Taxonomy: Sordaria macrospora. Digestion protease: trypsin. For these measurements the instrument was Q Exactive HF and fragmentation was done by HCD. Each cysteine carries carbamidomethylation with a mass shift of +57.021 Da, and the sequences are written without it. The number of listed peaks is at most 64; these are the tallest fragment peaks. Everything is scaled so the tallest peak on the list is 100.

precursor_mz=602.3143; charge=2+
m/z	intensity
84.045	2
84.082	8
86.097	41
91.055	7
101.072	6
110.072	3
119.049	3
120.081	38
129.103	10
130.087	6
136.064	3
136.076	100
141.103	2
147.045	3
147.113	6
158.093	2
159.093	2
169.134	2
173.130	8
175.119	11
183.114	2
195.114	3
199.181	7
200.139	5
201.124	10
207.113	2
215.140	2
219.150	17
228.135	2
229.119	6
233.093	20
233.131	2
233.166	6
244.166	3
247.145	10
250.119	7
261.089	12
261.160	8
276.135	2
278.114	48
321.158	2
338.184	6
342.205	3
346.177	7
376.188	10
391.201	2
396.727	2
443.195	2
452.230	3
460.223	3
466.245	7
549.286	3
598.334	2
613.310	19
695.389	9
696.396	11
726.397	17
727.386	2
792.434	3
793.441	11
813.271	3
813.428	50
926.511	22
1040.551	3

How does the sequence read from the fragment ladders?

The precursor at m/z 602.3143 with charge 2+ has a neutral mass of 1202.614 Da.

We read the y series from the C-terminus, starting from water plus a proton (19.018):
y1 175.119: +156.101 = R
y2 338.184: +163.065 = Y
y3 466.245: +128.061 = Q
y4 613.310: +147.065 = F
y5 726.397: +113.087 = L/I
y6 813.428: +87.031 = S
y7 926.511: +113.083 = L/I
y8 1040.551: +114.040 = N
Going from the last y ion to the whole peptide (MH+): 163.07 = Y

Here is the b series, read from the N-terminus and starting from a proton (1.007):
b2 278.114: +277.107 = maybe N + Y; order not shown
b3 391.201: +113.087 = L/I

The peptide comes out as YNISLFQYR, calculated mass 1202.608 Da. The steps do not tell L from I, so the letters chosen there are not shown by the ladders.

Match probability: 0.99
Explained peaks: y1 = 175.12 | y2 = 338.18 | y3 = 466.25 | y4 = 613.31 | y5 = 726.40 | y6 = 813.43 | y7 = 926.51 | y8 = 1040.55 | b2 = 278.11 | b3 = 391.20 | y1-NH3 = 158.09 | y2-NH3 = 321.16 | b2-NH3 = 261.09 | b4-H2O = 460.22 | a2 = 250.12 | internal IS-CO = 173.13 | internal IS-H2O = 183.11 | internal NI-CO = 200.14 | internal IS = 201.12 | internal NI = 228.14 | internal LF-CO = 233.17 | internal LF = 261.16 | internal FQ = 276.14 | imm(Q-NH3) = 84.05 | imm(L/I) = 86.10 | imm(Q) = 101.07 | imm(F) = 120.08 | imm(Y) = 136.08